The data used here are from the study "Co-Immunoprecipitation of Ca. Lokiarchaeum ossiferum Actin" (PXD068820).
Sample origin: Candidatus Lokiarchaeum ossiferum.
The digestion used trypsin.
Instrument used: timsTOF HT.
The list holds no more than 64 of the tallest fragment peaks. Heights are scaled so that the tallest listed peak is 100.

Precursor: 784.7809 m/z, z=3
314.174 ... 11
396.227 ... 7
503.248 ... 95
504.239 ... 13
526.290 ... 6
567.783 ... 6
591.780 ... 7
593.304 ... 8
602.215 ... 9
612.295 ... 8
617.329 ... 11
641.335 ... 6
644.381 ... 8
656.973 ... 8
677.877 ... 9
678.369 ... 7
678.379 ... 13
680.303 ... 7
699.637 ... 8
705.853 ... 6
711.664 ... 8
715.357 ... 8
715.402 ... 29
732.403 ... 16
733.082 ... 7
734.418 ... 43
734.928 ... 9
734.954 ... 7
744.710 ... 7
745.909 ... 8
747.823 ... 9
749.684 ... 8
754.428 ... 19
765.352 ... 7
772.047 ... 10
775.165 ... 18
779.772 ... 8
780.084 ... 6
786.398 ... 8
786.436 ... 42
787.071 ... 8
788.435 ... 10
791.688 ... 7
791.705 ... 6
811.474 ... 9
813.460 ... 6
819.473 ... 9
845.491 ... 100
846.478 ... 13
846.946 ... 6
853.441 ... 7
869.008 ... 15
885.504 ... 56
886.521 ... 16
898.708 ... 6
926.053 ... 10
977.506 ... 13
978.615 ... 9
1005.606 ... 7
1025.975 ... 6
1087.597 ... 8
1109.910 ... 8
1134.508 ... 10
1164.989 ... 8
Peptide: RIYDALLPLGQNLVAVIPGDSK [90%]
Calculated monoisotopic mass: 2351.3213 Da; Precursor error: -0.2 ppm; Matched intensity: 52%; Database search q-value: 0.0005; Protein's organism: Candidatus Lokiarchaeum; Measured neutral mass: 2351.321 Da; Stretches of unproven order: R1-L6, P8-N12, P18-K22
Peak assignments: 396.23 [internal-PLGQ]; 503.25 [y5]; 677.88 [b12++]; 678.38 [b12++ iso1]; 715.40 [y7]; 732.40 [b6]; 734.42 [b13++]; 745.91 [y15-NH3++]; 754.43 [y15++]; 786.44 [y8]; 819.47 [b15++]; 845.49 [b7]; 869.01 [b16++]; 885.50 [y9]